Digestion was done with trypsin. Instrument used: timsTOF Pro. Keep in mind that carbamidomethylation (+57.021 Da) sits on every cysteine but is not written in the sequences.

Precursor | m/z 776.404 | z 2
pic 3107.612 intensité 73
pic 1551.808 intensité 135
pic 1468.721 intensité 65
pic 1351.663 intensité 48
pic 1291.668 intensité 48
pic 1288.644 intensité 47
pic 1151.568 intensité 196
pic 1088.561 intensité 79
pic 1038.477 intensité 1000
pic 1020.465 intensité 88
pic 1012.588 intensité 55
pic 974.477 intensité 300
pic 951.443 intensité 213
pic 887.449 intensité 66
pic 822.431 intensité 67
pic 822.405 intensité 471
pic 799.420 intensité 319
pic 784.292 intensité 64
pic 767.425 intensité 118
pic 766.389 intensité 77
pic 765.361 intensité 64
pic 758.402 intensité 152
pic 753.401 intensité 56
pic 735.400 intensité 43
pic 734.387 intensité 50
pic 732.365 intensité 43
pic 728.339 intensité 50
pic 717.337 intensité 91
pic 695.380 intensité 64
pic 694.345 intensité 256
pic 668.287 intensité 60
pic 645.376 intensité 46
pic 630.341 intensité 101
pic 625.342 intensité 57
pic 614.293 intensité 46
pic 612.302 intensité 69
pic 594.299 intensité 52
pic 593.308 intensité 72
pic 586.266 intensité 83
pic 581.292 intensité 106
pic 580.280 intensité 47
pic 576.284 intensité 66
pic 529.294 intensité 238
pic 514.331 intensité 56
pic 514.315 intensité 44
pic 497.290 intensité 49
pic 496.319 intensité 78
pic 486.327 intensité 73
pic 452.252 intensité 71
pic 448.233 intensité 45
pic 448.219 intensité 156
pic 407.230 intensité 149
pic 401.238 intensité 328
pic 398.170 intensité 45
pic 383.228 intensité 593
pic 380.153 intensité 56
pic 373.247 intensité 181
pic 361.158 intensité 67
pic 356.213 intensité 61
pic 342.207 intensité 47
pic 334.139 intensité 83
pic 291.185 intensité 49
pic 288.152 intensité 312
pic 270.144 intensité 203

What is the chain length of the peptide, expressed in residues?
15 amino acid residues.

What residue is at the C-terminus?
K, lysine.

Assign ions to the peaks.
407.230  y3
593.308  y5
694.345  y6
822.405  y8
951.443  y9
1038.477  y10
1151.568  y11
576.284  y11++
1351.663  y13
288.152  b3
401.238  b4
514.331  b5
529.294  y5-CH4SO
758.402  y8-CH4SO
887.449  y9-CH4SO
974.477  y10-CH4SO
1020.465  y10-H2O
270.144  b3-H2O
383.228  b4-H2O
496.319  b5-H2O
373.247  a4
486.327  a5

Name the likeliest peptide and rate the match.
- SISLISEGATGEIM[Oxidation]K, 99%

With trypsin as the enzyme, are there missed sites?
Zero.

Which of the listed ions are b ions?
b3, b4 and b5.

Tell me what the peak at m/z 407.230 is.
At m/z 407.230: y3, corresponding to the last 3 residues (IMK), charge 1+.

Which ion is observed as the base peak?
m/z 1038.477 represents y10, namely the last 10 residues (SEGATGEIMK), charge 1+.